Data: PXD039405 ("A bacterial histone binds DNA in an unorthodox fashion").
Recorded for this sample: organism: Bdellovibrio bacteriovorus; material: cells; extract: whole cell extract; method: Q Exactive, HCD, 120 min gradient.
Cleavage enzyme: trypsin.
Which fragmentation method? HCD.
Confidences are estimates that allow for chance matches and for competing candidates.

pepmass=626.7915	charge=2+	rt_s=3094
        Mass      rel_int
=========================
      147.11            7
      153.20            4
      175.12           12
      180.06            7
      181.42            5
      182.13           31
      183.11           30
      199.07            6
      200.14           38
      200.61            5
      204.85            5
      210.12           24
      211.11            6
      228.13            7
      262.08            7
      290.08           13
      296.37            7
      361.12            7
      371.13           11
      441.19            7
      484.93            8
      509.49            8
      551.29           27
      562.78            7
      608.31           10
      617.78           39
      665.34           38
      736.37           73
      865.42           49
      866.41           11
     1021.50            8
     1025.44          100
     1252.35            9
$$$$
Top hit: QVC[Carbamidomethyl]EANGATFR 99%
Modified residues: carbamidomethylation on C3
Elemental formula: C51H81N17O18S
Calculated mass: 1251.5666 Da
Mass error: +1.5 ppm
Share of listed intensity explained: 72%
From protein: Succinyl-diaminopimelate desuccinylase (B9G79_17645, A0A1Z3NCR9)
Location: 346-356
Organism: Bdellovibrio bacteriovorus
Observed mass: 1251.568 Da
Explained peaks:
  175.12 y1 +R
  551.29 y5
  665.34 y6 +N
  736.37 y7 +A
  865.42 y8 +E
  1025.44 y9 +C[Carbamidomethyl]
  228.13 b2 +QV
  210.12 b2-H2O
  211.11 b2-NH3
  371.13 b3-NH3
  200.14 a2
  617.78 p-H2O++
  262.08 int. C[Carbamidomethyl]E-CO
  290.08 int. C[Carbamidomethyl]E
  361.12 int. C[Carbamidomethyl]EA